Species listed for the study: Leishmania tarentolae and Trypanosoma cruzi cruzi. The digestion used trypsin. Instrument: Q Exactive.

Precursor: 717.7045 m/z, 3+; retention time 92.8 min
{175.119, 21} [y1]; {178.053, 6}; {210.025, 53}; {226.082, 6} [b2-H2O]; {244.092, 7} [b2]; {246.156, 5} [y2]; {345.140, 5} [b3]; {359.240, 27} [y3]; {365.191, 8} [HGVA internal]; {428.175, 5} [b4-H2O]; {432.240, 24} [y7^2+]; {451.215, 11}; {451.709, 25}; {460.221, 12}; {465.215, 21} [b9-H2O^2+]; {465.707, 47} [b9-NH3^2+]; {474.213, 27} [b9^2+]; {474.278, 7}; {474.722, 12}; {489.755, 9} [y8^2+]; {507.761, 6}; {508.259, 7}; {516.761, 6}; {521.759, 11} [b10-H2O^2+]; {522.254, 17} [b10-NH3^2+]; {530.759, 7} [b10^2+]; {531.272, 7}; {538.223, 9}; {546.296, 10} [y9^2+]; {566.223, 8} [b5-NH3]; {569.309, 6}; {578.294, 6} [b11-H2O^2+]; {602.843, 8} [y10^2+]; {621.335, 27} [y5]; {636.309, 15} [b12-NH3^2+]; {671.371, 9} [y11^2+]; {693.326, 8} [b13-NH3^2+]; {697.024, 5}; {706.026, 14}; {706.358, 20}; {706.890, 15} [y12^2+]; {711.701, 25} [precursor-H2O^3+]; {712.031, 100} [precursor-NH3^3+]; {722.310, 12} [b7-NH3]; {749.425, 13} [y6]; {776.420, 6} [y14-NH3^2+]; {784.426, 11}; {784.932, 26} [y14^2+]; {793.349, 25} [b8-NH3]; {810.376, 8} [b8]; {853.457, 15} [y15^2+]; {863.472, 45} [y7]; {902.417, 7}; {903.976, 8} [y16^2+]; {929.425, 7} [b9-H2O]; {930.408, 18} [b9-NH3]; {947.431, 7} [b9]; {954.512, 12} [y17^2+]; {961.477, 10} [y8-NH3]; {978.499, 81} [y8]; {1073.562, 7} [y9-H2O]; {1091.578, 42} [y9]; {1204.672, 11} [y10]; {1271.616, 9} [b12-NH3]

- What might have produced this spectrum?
  QDTTHGVAHLLN(deam)NKFDIAR - 0.99